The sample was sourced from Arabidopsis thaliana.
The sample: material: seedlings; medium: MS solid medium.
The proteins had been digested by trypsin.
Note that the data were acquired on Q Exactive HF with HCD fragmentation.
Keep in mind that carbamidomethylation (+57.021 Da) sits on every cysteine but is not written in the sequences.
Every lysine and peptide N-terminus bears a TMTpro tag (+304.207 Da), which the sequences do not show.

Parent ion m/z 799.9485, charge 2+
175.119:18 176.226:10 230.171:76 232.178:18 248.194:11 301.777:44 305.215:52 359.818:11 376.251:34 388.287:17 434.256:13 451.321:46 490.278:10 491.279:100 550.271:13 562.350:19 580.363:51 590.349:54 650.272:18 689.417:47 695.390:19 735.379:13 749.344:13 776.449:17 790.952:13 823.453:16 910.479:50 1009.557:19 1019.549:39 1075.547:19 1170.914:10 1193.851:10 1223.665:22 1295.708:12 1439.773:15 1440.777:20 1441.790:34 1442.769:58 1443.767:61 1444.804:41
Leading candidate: ADVVSQDEK 99%
PTMs: only the fixed ones
Elemental formula: C56[13C]14H117N13[15N]4O24
Monoisotopic mass: 1597.8808 Da
Bonds covered: 8 of 8
Measured neutral mass: 1597.882 Da
Peak labels:
  491.279 b2
  590.349 b3
  305.215 intact tag
  580.363 y2
  910.479 y5
  689.417 b4
  451.321 y1
  376.251 b1
  562.350 a3
  1009.557 y6
  695.390 y3
  776.449 b5
  823.453 y4
  790.952 precursor-H2O++